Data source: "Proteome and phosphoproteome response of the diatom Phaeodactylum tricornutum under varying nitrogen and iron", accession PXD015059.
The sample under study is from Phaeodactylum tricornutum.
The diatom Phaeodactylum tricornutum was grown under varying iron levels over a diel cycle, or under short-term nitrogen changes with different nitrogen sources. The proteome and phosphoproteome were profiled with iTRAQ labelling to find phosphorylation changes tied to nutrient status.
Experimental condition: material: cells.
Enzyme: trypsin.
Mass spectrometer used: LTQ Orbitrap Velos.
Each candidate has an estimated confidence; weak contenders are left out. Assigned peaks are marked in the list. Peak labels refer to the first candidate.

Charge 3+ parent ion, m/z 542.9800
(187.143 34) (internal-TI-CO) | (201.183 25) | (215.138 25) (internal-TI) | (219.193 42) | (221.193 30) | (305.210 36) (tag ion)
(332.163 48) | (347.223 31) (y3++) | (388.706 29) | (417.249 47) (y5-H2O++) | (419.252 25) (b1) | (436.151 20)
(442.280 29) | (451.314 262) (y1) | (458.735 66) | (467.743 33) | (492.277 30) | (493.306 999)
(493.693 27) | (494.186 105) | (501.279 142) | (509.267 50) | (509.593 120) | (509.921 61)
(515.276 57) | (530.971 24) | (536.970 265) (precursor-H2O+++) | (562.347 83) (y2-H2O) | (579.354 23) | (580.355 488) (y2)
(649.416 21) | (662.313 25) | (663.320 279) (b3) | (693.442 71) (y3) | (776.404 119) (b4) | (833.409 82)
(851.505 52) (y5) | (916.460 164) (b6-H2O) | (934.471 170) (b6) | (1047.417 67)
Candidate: [iTRAQ8plex]-NEDIGTIEK[iTRAQ8plex]
Estimated confidence: probable
Other contenders: nothing close
Monoisotopic mass: 1625.9086 Da
Precursor mass error: +5.9 ppm
Intensity explained: 50%
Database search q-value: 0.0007
Source protein: V-type proton ATPase subunit E (PHATRDRAFT_29711, B7G7X7)
Protein positions: 132-140
Protein's organism: Phaeodactylum tricornutum
Precursor neutral mass: 1625.918 Da